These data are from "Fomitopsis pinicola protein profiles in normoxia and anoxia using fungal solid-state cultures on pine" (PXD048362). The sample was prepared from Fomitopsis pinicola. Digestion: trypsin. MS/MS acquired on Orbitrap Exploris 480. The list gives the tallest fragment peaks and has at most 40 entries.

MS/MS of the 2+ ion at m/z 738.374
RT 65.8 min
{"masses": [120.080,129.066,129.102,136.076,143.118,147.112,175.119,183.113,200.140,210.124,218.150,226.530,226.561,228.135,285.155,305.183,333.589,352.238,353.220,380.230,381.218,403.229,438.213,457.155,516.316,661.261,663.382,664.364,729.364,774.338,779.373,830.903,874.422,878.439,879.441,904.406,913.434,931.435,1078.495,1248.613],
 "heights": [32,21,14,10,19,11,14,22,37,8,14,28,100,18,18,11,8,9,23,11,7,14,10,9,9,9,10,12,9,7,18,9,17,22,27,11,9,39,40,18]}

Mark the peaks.
120.08 imm. F | 129.10 y1-H2O | 147.11 y1 | 200.14 a2 | 210.12 b2-H2O | 228.14 b2 | 285.16 b3 | 305.18 y3 | 380.23 b4-H2O | 381.22 b4-NH3 | 457.16 int(PDED) | 729.36 p-H2O 2+ | 874.42 y8 | 913.43 y9-H2O | 931.44 y9 | 1078.50 y10 | 1248.61 y12

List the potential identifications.
- QVGIFGPDEDLTGK (confident, 99%)
Probable co-eluting peptide: LGEHNIDVLEGNEQFINAAK [z=3] - 218.15 y2 | 403.23 y4 | 516.32 y5 | 663.38 y6 | 779.37 b7 | 878.44 b8